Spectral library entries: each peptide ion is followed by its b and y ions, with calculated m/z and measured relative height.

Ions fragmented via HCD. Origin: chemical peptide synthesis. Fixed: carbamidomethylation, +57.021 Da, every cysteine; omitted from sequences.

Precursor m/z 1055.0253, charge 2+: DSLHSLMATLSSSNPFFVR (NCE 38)
175.119 : 49 = y1
203.066 : 9 = b2
274.187 : 13 = y2
421.256 : 9 = y3
453.209 : 86 = b4
540.241 : 100 = b5
653.325 : 29 = b6
665.377 : 41 = y5
779.420 : 9 = y6
784.366 : 20 = b7
855.403 : 11 = b8
866.452 : 12 = y7
953.484 : 21 = y8
1040.516 : 41 = y9
1153.600 : 30 = y10
1156.567 : 2 = b11
1254.648 : 40 = y11
1325.685 : 46 = y12
1456.725 : 42 = y13
1569.809 : 16 = y14
1656.841 : 20 = y15

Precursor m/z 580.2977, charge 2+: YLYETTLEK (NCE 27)
147.113 : 2 = y1
276.155 : 2 = y2
277.155 : 31 = b2
389.239 : 2 = y3
440.218 : 2 = b3
442.224 : 6 = y7 2+
490.287 : 2 = y4
591.335 : 10 = y5
720.377 : 16 = y6
883.441 : 100 = y7
884.440 : 34 = b7
996.525 : 12 = y8

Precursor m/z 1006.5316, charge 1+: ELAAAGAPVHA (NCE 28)
227.114 : 34 = y2
326.182 : 2 = y3
423.235 : 100 = y4
456.245 : 3 = b5
494.272 : 9 = y5
513.267 : 8 = b6
551.294 : 19 = y6
584.304 : 15 = b7
622.331 : 15 = y7
681.357 : 3 = b8
693.368 : 9 = y8
764.405 : 4 = y9
780.425 : 6 = b9
917.484 : 21 = b10

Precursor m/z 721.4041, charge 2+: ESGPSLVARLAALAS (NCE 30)
106.050 : 15 = y1
177.087 : 74 = y2
217.082 : 10 = b2
274.103 : 6 = b3
290.171 : 16 = y3
361.208 : 11 = y4
371.156 : 2 = b4
432.245 : 4 = y5
449.243 : 8 = b9 2+
458.188 : 3 = b5
505.785 : 20 = b10 2+
541.304 : 61 = b11 2+
571.272 : 14 = b6
576.822 : 100 = b12 2+
584.856 : 10 = y12 2+
633.364 : 19 = b13 2+
668.883 : 8 = b14 2+
670.341 : 7 = b7
701.430 : 20 = y7
741.378 : 3 = b8
772.468 : 66 = y8
871.536 : 83 = y9
897.479 : 12 = b9
984.620 : 23 = y10
1010.563 : 11 = b10
1071.652 : 13 = y11
1081.600 : 36 = b11
1152.637 : 86 = b12
1168.705 : 11 = y12
1225.726 : 12 = y13
1265.721 : 28 = b13

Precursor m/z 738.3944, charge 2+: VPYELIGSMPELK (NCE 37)
147.113 : 11 = y1
197.128 : 23 = b2
260.197 : 34 = y2
360.192 : 6 = b3
389.239 : 3 = y3
486.292 : 100 = y4
489.234 : 20 = b4
602.318 : 8 = b5
617.333 : 13 = y5
688.860 : 2 = y12 2+
704.365 : 8 = y6
715.403 : 2 = b6
761.386 : 51 = y7
859.456 : 1 = b8
874.470 : 31 = y8
987.554 : 18 = y9
990.496 : 1 = b9
1116.597 : 16 = y10
1279.660 : 12 = y11
1376.713 : 2 = y12

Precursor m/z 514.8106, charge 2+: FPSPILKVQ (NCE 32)
147.076 : 26 = y1
245.128 : 49 = b2
246.145 : 16 = y2
332.160 : 26 = b3
349.234 : 100 = y6 2+
374.240 : 31 = y3
392.750 : 10 = y7 2+
441.276 : 28 = y8 2+
441.776 : 20 = b8 2+
487.324 : 54 = y4
542.297 : 5 = b5
600.408 : 20 = y5
697.461 : 92 = y6
783.476 : 5 = b7
784.493 : 46 = y7
881.545 : 9 = y8

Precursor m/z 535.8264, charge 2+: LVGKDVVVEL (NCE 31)
132.102 : 49 = y1
213.160 : 20 = b2
261.145 : 14 = y2
356.224 : 4 = b7 2+
360.213 : 4 = y3
398.276 : 4 = b4
513.303 : 14 = b5
612.372 : 42 = b6
711.440 : 100 = b7
810.508 : 49 = b8
858.493 : 26 = y8
939.551 : 16 = b9
957.562 : 5 = y9

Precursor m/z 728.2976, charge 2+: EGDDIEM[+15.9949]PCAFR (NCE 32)
175.119 : 8 = y1
187.071 : 2 = b2
302.098 : 3 = b3
322.187 : 8 = y2
393.224 : 7 = y3
417.125 : 15 = b4
530.209 : 3 = b5
553.255 : 5 = y4
650.308 : 100 = y5
659.252 : 2 = b6
797.343 : 26 = y6
926.386 : 39 = y7
1039.470 : 6 = y8
1154.497 : 3 = y9
1269.524 : 1 = y10